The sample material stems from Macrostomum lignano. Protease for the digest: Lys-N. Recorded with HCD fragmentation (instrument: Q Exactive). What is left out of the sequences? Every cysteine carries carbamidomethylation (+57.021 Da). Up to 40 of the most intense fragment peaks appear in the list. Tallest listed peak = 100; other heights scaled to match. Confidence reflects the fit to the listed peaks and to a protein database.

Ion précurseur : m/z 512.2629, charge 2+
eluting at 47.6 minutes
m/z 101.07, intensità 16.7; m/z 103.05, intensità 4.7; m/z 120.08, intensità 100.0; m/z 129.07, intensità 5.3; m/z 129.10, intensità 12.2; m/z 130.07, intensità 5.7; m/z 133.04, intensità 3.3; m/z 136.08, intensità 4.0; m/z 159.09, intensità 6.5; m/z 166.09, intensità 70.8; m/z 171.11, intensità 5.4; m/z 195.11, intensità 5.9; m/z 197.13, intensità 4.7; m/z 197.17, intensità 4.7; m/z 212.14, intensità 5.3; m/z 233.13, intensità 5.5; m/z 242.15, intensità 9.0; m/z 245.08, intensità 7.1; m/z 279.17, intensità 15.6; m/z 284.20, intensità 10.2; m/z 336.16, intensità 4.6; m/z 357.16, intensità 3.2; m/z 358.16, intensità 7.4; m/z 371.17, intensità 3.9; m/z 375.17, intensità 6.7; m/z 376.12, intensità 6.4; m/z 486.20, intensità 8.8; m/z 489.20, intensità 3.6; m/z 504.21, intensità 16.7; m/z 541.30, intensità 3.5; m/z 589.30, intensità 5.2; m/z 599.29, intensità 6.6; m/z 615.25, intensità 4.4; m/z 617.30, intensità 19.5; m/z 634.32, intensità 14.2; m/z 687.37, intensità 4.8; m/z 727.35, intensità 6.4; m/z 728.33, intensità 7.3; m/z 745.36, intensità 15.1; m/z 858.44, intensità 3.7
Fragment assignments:
mz,ion
166.09,y1
279.17,y2
375.17,b3
504.21,b4
617.30,b5
745.36,b6
858.44,b7
357.16,b3-H2O
486.20,b4-H2O
599.29,b5-H2O
727.35,b6-H2O
728.33,b6-NH3
589.30,a5
242.15,internal LQ
245.08,internal DE
358.16,internal DEL
376.12,internal MDE
489.20,internal MDEL
101.07,immonium Q
120.08,immonium F
Hits: {"KMDELQLF": "99%"}
Formula: C46H74N10O14S; Monoisotopic mass: 1022.5107 Da; Mass error: +0.6 ppm; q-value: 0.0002; Residues the ladder does not order: K1-D3